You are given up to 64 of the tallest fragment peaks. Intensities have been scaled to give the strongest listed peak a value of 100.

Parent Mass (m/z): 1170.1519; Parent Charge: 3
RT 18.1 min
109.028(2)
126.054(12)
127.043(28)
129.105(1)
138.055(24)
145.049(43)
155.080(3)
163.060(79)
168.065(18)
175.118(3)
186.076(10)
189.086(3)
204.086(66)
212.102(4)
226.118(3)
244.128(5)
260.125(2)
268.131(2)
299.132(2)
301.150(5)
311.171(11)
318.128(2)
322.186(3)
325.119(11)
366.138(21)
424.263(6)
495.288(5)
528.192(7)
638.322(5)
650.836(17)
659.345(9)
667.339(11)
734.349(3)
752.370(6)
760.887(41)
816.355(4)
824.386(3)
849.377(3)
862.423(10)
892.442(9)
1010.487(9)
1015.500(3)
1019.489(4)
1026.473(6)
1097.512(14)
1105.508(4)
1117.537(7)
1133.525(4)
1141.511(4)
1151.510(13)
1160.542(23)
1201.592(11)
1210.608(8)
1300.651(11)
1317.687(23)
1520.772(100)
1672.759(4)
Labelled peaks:
* 138.055 = HexNAc fragment oxonium
* 168.065 = HexNAc-2H2O oxonium
* 175.118 = y1+
* 186.076 = HexNAc-H2O oxonium
* 189.086 = internal ST
* 204.086 = HexNAc oxonium
* 212.102 = b2+
* 311.171 = b3+
* 322.186 = y2+
* 366.138 = HexHexNAc oxonium
* 495.288 = b5+
* 528.192 = Hex2HexNAc oxonium
* 638.322 = y5+
* 659.345 = Y0++
* 734.349 = y6-H2O+
* 752.370 = y6+
* 760.887 = Y1++
* 862.423 = Y2++
* 1105.508 = Y5++
* 1317.687 = Y0+
* 1520.772 = Y1+
Potential peptides:
#1 NPVLAAN[+2188.7398]STQFR as its M+2 isotope (prob. 90%)
Modified residues: an N-glycan of composition HexNAc2Hex11 on N7; Formula: C139H228N20O83; From protein: Invertase 2 (SUC2, P00724); Protein's organism: Saccharomyces cerevisiae; Stretches of unproven order: N1-P2, L4-A5, S8-Q10

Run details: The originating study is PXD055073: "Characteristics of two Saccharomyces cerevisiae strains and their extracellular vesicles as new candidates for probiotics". Species sampled: Saccharomyces cerevisiae. Proteolysis: trypsin. Instrument for these spectra: Q Exactive.